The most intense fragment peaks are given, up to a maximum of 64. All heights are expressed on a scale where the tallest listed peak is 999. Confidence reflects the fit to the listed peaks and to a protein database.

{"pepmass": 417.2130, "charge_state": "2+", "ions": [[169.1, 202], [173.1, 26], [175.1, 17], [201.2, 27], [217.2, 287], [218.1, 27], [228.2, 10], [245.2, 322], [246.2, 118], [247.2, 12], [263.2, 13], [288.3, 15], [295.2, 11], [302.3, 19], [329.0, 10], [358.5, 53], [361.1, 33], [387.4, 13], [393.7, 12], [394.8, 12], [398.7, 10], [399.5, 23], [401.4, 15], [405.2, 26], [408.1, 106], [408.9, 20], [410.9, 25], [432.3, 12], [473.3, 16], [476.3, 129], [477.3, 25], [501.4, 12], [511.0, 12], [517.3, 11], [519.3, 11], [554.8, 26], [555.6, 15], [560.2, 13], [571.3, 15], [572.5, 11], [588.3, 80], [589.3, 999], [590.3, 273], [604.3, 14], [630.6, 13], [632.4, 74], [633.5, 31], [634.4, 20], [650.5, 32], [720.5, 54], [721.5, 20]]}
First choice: LMLDDAR
Probability correct: 0.99
Mods: none
Elemental formula: C34H60N10O12S
Explained intensity: 71%
Bonds covered: 4 of 6
Precursor neutral mass: 832.411 Da
Order taken from the database: A6-R7
Marked peaks:
y5: 589.3
b2: 245.2
a2: 217.2
y5 iso1: 590.3
y4: 476.3
y2: 246.2
prec-H2O(2+): 408.1
b5: 588.3
y6: 720.5
y4 iso1: 477.3
y6 iso1: 721.5

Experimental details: The study covers Bathymodiolus thermophilus and Bathymodiolus azoricus. Sample details: material: gill tissue. The protease here was trypsin. Fragment m/z values are accurate only to about 0.5.